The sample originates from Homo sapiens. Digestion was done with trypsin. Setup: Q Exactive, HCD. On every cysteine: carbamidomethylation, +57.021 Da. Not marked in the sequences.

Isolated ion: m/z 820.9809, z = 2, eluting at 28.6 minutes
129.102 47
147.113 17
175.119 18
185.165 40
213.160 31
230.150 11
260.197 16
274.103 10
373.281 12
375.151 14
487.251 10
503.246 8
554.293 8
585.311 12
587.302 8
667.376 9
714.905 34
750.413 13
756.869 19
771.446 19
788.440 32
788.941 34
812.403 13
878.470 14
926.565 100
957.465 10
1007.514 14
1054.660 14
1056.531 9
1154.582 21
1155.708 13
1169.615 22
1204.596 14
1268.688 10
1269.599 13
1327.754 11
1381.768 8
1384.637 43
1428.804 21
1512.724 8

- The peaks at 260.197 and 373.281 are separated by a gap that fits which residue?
  Delta = 113.084; match: leucine or isoleucine (L/I) (residue mass 113.084).

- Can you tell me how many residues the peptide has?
  16 residues.

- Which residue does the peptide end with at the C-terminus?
  Lysine [K].

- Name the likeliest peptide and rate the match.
  VITGDTKPTAGQVLLK
Posterior probability: 0.99

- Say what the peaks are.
  147.113 y1, 260.197 y2, 373.281 y3, 926.565 y9, 1054.660 y10, 1155.708 y11, 1327.754 y13, 1428.804 y14, 714.905 y14^2+, 771.446 y15^2+, 213.160 b2, 587.302 b6, 1169.615 b12, 585.311 b12^2+, 1268.688 b13, 1381.768 b14, 129.102 y1-H2O, 185.165 a2, 230.150 internal TK, 274.103 internal TGD, 375.151 internal TGDT, 554.293 internal PTAGQV